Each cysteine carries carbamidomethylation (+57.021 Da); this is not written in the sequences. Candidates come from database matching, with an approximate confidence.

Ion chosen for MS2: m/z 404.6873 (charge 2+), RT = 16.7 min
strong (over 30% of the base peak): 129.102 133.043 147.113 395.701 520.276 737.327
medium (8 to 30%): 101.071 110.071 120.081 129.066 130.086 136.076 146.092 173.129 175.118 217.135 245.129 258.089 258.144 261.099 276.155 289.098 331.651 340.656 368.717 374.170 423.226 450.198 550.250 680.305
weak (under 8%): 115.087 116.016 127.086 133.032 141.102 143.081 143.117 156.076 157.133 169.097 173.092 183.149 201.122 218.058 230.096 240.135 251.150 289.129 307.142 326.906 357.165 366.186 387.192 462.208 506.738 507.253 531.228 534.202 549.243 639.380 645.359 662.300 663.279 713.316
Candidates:
1) AGCPFEK (99%)
Mods: only the fixed ones
Molecular formula: C35H53N9O11S
Calculated monoisotopic mass: 807.3585 Da
Error: +1.9 ppm
Share of listed intensity explained: 69%
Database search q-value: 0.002
Precursor neutral mass: 807.360 Da
Termini: one end was not made by the enzyme
Order not shown by the fragments: none
Peak identities: 520.276 y4; 133.043 imm C(cam); 129.102 y1-H2O; 147.113 y1; 737.327 y6; 130.086 y1-NH3; 374.170 int PFE; 258.144 y2-H2O; 120.081 imm F; 276.155 y2; 129.066 b2; 289.098 b3; 680.305 y5; 423.226 y3; 101.071 a2; 217.135 int PF-CO; 245.129 int PF; 258.089 int CP; 340.656 y5 2+; 331.651 y5-H2O 2+; 261.099 a3; 218.058 int GC; 662.300 y5-H2O; 534.202 int CPFE; 663.279 y5-NH3; 230.096 int CP-CO

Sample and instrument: Sample details: run type: standard; material: synthetic tryptic peptide pool. Precursors were fragmented using HCD; instrument: Orbitrap Fusion ETD. These are synthetic peptides, not a digest.